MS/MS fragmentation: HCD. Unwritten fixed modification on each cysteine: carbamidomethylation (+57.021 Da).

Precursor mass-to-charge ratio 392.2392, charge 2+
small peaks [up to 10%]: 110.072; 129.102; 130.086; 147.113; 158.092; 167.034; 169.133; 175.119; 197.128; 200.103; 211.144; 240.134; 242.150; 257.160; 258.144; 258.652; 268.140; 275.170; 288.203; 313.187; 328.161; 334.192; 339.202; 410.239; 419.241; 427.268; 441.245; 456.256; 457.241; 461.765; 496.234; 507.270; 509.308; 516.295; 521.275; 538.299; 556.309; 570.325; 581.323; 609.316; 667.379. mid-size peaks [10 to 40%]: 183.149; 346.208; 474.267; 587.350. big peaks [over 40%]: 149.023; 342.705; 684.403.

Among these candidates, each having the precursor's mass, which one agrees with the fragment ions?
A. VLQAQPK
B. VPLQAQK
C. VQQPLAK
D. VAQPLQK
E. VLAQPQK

Answer: B
How many b and y ions does each candidate match? 3 for A, 9 for B, 3 for C, 5 for D and 5 for E.

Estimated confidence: 99%
Fragment annotation:
147.113 → y1+
275.170 → y2+
346.208 → y3+
474.267 → y4+
587.350 → y5+
684.403 → y6+
342.705 → y6++
197.128 → b2+
509.308 → b5+
129.102 → y1-H2O+
130.086 → y1-NH3+
257.160 → y2-H2O+
258.144 → y2-NH3+
456.256 → y4-H2O+
457.241 → y4-NH3+
570.325 → y5-NH3+
667.379 → y6-NH3+
334.192 → y6-NH3++
169.133 → a2+
183.149 → int. PL-CO
200.103 → int. QA
211.144 → int. PL
242.150 → int. LQ
313.187 → int. LQA
328.161 → int. QAQ
339.202 → int. PLQ
410.239 → int. PLQA
441.245 → int. LQAQ
538.299 → int. PLQAQ